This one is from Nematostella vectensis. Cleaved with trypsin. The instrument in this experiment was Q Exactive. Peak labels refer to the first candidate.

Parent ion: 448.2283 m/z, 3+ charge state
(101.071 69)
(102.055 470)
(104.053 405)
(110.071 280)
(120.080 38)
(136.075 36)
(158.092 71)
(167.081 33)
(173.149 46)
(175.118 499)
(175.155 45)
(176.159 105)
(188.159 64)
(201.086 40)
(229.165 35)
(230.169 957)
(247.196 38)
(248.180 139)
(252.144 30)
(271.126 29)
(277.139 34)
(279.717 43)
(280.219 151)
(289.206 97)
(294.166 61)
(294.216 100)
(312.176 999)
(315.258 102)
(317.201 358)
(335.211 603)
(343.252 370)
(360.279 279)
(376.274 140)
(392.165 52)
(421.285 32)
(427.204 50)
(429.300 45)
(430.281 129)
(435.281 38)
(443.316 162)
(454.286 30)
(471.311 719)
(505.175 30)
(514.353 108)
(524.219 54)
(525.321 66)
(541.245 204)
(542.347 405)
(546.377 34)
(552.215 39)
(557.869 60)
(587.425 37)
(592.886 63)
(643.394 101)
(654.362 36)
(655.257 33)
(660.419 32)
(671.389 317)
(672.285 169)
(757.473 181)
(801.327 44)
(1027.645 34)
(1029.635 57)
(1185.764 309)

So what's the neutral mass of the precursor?
1341.663 Da [(m/z − 1.00728) × 3].

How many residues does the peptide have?
9 residues.

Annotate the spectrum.
175.118 is y1 | 312.176 is y2 | 427.204 is y3 | 541.245 is y4 | 271.126 is y4(2+) | 672.285 is y5 | 801.327 is y6 | 343.252 is b1 | 471.311 is b2 | 542.347 is b3 | 671.389 is b4 | 158.092 is y1-NH3 | 294.166 is y2-H2O | 524.219 is y4-NH3 | 655.257 is y5-NH3 | 392.165 is y6-H2O(2+) | 454.286 is b2-NH3 | 525.321 is b3-NH3 | 654.362 is b4-NH3 | 315.258 is a1 | 443.316 is a2 | 514.353 is a3 | 643.394 is a4 | 201.086 is internal AE | 101.071 is imm(Q) | 102.055 is imm(E) | 104.053 is imm(M) | 110.071 is imm(H) | 230.169 is intact tag

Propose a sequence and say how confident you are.
[TMT6plex]-LQAEMNDHR (prob. 99%)